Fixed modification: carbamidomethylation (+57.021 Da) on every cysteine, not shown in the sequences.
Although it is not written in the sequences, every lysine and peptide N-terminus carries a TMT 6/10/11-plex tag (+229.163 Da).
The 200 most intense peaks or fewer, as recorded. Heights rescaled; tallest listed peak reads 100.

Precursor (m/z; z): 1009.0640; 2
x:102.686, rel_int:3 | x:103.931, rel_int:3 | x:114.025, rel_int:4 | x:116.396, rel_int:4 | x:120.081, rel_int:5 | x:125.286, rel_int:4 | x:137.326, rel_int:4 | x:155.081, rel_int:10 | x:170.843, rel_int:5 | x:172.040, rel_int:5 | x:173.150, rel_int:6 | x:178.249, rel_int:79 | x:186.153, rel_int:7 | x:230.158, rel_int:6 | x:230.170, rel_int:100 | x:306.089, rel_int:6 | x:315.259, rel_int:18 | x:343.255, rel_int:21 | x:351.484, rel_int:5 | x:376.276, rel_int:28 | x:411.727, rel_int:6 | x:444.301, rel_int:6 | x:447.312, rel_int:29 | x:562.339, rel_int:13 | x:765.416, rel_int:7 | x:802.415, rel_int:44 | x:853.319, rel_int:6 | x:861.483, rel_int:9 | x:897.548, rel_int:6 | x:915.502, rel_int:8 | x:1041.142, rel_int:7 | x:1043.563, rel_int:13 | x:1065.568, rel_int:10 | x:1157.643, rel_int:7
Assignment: ITENDIQIALDDAK [very high, 99%]
PTMs: only the fixed ones | Error: -0.5 ppm | Backbone bonds with an ion: 9 of 13 | Taxon: Homo sapiens
Fragment annotation: 376.276 (y1+), 447.312 (y2+), 562.339 (y3+), 861.483 (y6+), 343.255 (b1+), 444.301 (b2+), 802.415 (b5+), 915.502 (b6+), 1043.563 (b7+), 315.259 (a1+), 230.170 (whole tag)

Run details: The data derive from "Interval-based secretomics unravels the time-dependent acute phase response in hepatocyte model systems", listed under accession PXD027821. Organism of origin: Homo sapiens. Experimental condition: material: secretome (cell culture supernatant). Protease for the digest: trypsin. Spectrometer: Q Exactive.